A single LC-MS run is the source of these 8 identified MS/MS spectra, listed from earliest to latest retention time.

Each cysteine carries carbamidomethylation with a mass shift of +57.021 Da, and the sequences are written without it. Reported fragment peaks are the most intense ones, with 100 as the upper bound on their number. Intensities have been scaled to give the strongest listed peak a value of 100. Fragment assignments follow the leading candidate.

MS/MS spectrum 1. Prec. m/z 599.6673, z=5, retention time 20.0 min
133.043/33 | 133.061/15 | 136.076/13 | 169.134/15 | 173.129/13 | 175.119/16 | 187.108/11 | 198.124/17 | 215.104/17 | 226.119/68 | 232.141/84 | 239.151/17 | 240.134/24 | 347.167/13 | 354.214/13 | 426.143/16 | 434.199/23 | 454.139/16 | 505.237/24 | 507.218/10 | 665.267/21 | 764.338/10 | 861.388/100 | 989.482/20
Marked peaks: {"133.04": "imm(C(cam))", "175.12": "y1", "187.11": "a2", "198.12": "internal PQ-CO", "215.10": "b2", "226.12": "internal PQ", "232.14": "y2", "347.17": "y3", "354.21": "internal PQK", "434.20": "y4", "505.24": "y5", "665.27": "y6", "764.34": "y7", "861.39": "y8", "989.48": "y9"}
Suggested sequence: VDQDKDKDCSLDCGGSPQKPVCASDGR (confidence 90%)
Mass error: +2.9 ppm | Neutral mass: 2993.300 Da

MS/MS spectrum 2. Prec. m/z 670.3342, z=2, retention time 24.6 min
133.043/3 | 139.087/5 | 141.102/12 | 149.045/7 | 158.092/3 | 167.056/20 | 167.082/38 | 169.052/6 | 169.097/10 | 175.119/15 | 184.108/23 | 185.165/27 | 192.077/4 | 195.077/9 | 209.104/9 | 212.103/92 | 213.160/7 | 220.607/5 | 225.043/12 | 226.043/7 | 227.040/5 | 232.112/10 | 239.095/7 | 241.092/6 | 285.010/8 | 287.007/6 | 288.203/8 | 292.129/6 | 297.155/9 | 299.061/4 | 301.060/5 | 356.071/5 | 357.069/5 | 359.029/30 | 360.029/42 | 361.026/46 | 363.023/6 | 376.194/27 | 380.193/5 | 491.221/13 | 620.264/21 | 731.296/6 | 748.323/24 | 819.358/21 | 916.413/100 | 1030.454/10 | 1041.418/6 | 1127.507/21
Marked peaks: {"158.09": "y1-NH3", "175.12": "y1", "185.17": "a2", "213.16": "b2", "297.16": "internal PAQ", "376.19": "y3", "380.19": "internal PNPA", "491.22": "y4", "620.26": "y5", "731.30": "y6-NH3", "748.32": "y6", "819.36": "y7", "916.41": "y8", "1030.45": "y9", "1127.51": "y10"}
Suggested sequence: LVPNPAQEDSNR (confidence 99%)
Mass error: +0.8 ppm | Neutral mass: 1338.654 Da

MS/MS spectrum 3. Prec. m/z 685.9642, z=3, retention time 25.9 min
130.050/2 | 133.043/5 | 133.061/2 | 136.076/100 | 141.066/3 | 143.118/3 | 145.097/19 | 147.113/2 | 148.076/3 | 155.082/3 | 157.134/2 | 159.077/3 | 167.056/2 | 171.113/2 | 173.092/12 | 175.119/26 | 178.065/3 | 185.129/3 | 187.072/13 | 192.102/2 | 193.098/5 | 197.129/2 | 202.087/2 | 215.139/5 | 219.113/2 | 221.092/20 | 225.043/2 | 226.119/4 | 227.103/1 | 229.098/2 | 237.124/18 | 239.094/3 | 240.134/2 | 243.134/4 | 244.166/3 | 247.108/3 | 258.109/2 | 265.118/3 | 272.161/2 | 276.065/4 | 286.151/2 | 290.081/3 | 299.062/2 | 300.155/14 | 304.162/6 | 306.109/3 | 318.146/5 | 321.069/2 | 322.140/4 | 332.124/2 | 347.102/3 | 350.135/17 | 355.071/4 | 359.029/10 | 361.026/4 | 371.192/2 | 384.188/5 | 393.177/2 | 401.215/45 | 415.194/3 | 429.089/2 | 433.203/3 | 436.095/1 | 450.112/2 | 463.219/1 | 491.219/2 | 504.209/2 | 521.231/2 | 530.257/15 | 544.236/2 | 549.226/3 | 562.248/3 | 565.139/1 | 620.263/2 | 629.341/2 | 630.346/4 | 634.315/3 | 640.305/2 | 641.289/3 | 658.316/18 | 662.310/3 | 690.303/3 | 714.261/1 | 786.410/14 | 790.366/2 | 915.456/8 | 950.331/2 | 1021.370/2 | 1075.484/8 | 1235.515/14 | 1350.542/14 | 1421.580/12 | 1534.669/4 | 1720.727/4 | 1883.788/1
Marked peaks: {"133.04": "imm(C(cam))", "136.08": "imm(Y)", "145.10": "a2", "155.08": "b2-H2O", "157.13": "internal LA-CO", "159.08": "internal GE-CO", "173.09": "b2", "175.12": "y1", "185.13": "internal LA", "187.07": "internal GE", "193.10": "internal YG-CO", "215.14": "internal EL-CO", "221.09": "internal YG", "227.10": "internal EP", "237.12": "internal TY-CO", "243.13": "internal EL", "247.11": "internal TY-H2O", "258.11": "internal QE", "265.12": "internal TY", "276.07": "internal DC", "286.15": "y2-H2O", "290.08": "internal CE", "300.16": "internal GEL", "304.16": "y2", "318.15": "b3-H2O", "321.07": "internal CC", "322.14": "internal TYG", "332.12": "internal YGE-H2O", "347.10": "internal ADC", "350.14": "internal YGE", "371.19": "internal GELA", "384.19": "y3-NH3", "393.18": "b4", "401.22": "y3", "436.10": "internal DCC", "450.11": "internal CCE", "463.22": "internal YGEL", "504.21": "b5-H2O", "530.26": "y4", "565.14": "internal DCCE", "640.31": "y5-H2O", "641.29": "y5-NH3", "658.32": "y5", "786.41": "y6", "915.46": "y7", "1075.48": "y8", "1235.52": "y9", "1350.54": "y10", "1421.58": "y11", "1534.67": "y12", "1720.73": "y14", "1883.79": "y15"}
Suggested sequence: ATYGELADCCEKQEPER (confidence 99%)
Mass error: +1.7 ppm | Neutral mass: 2054.871 Da

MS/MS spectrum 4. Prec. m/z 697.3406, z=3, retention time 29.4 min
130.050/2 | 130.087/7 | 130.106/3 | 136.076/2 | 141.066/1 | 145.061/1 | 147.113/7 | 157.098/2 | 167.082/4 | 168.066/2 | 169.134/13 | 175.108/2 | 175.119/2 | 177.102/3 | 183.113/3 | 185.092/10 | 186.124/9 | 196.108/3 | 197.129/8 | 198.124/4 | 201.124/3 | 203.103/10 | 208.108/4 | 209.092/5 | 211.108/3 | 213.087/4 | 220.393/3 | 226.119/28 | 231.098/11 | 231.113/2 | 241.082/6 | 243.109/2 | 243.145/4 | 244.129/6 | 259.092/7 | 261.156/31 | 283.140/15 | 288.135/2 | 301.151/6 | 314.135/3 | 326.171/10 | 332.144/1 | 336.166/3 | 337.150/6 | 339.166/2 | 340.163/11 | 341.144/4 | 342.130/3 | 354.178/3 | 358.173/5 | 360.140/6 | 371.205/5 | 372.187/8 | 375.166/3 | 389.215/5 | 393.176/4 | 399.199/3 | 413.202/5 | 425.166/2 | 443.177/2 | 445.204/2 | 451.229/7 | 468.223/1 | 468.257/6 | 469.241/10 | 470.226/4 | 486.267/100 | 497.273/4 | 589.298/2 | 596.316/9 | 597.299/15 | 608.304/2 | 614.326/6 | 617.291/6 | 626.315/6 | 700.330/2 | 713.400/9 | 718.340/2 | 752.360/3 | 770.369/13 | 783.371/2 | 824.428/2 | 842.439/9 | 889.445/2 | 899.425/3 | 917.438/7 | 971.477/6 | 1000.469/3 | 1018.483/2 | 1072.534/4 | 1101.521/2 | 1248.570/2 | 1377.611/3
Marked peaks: {"130.09": "y1-NH3", "145.06": "a2", "147.11": "y1", "169.13": "internal PV-CO", "175.11": "internal TT-CO", "185.09": "internal TT-H2O", "186.12": "internal GK", "197.13": "internal PV", "198.12": "internal QP-CO", "203.10": "internal TT", "213.09": "internal TE-H2O", "226.12": "internal QP", "231.10": "internal TE", "241.08": "internal EE-H2O", "243.11": "internal QN", "243.15": "y2-H2O", "244.13": "y2-NH3", "259.09": "internal EE", "261.16": "y2", "283.14": "b3-H2O", "301.15": "b3", "314.14": "internal TTE-H2O", "326.17": "internal PVE", "332.14": "internal TTE", "340.16": "internal PQN", "342.13": "internal TEE-H2O", "354.18": "internal QPQ", "360.14": "internal TEE", "371.21": "y3-H2O", "372.19": "y3-NH3", "389.22": "y3", "393.18": "internal SGFT", "413.20": "internal PVES", "468.22": "internal QPQN", "468.26": "y4-H2O", "469.24": "y4-NH3", "470.23": "internal PVESG", "486.27": "y4", "497.27": "b5", "597.30": "y5-NH3", "608.30": "b6-H2O", "614.33": "y5", "617.29": "internal PVESGF", "626.32": "b6", "713.40": "y6", "752.36": "b8-H2O", "770.37": "b8", "824.43": "y7-H2O", "842.44": "y7", "889.45": "a9", "899.43": "b9-H2O", "917.44": "b9", "971.48": "y8", "1000.47": "b10-H2O", "1018.48": "b10", "1072.53": "y9", "1101.52": "b11-H2O", "1248.57": "b12", "1377.61": "b13"}
Suggested sequence: DGKPVESGFTTEEVQPQNK (confidence 99%)
Mass error: +1.7 ppm | Neutral mass: 2089.000 Da

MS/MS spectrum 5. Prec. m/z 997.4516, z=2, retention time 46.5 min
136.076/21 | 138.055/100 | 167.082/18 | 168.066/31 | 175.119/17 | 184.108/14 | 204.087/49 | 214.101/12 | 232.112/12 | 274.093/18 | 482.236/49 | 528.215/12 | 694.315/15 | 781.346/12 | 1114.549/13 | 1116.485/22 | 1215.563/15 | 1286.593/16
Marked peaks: {"136.08": "imm(Y)", "175.12": "y1", "232.11": "a2", "482.24": "y4", "528.22": "b5-NH3", "694.32": "y6", "781.35": "y7", "1116.49": "y10", "1215.56": "y11", "1286.59": "y12"}
Suggested sequence: QMLDGYAVTYASPDGSYR (confidence 90%)
Mass error: -0.0 ppm | Neutral mass: 1992.889 Da

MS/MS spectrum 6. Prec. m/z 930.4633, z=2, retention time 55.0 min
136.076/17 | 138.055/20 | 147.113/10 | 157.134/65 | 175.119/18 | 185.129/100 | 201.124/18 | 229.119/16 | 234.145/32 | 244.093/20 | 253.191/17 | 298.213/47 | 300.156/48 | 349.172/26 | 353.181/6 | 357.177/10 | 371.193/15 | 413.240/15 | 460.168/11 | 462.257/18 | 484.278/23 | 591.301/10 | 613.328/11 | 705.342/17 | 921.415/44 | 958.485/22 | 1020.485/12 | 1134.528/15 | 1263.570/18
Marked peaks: {"147.11": "y1", "157.13": "a2", "185.13": "b2", "201.12": "internal DI-CO", "229.12": "internal DI", "234.15": "y2", "244.09": "internal EN", "298.21": "b3", "300.16": "internal LAD", "349.17": "y3", "357.18": "internal IEN", "413.24": "internal LLAD", "460.17": "internal SENE", "462.26": "y4", "484.28": "b5", "591.30": "y5", "705.34": "y6", "921.42": "y8", "1020.49": "y9", "1134.53": "y10", "1263.57": "y11"}
Suggested sequence: ALLADIENVSENELDSK (confidence 99%)
Mass error: -2.1 ppm | Neutral mass: 1858.912 Da

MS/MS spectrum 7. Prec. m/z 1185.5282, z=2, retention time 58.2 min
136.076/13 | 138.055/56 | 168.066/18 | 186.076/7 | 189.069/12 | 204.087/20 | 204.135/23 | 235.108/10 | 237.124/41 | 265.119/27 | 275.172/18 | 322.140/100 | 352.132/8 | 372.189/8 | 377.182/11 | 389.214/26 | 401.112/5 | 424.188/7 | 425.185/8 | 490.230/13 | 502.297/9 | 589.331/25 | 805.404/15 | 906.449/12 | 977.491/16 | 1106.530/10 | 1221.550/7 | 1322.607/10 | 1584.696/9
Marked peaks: {"136.08": "imm(Y)", "189.07": "internal GM", "204.14": "y2", "235.11": "internal FS", "237.12": "a2", "265.12": "b2", "275.17": "y3", "322.14": "b3", "352.13": "internal YGM", "372.19": "y4-NH3", "389.21": "y4", "502.30": "y5", "589.33": "y6", "805.40": "y8", "906.45": "y9", "977.49": "y10", "1106.53": "y11", "1221.55": "y12", "1322.61": "y13", "1584.70": "y15"}
Suggested sequence: TYGMFSVDFTDEATSESLNAGK (confidence 99%)
Mass error: +2.1 ppm | Neutral mass: 2369.042 Da

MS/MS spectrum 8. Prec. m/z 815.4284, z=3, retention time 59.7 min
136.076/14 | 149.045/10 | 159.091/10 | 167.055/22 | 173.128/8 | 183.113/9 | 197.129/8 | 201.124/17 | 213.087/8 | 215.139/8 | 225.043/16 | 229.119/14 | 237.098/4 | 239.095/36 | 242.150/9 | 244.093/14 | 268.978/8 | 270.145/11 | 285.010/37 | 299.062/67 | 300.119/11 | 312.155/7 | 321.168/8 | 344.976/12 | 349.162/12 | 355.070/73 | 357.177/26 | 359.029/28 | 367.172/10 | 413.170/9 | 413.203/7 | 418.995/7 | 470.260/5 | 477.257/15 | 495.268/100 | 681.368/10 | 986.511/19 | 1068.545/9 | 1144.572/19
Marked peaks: {"201.12": "a2", "229.12": "b2", "349.16": "internal PGGH", "357.18": "b3", "470.26": "b4", "495.27": "y5", "681.37": "y7", "986.51": "y10", "1144.57": "y12"}
Suggested sequence: LDQLSTVLTESISAGTFSVPGGHK (confidence 90%)
Mass error: +1.6 ppm | Neutral mass: 2443.263 Da

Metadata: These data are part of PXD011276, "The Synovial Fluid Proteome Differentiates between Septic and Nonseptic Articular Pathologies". The biological source of the sample is Equus caballus. Conditions of this sample: material: synovial fluid; health: healthy; collection: post mortem, abattoir; extract: ProteoMiner low-abundance protein enrichment, on-bead tryptic digest. Digestion was done with trypsin. Analysis was carried out on Q Exactive.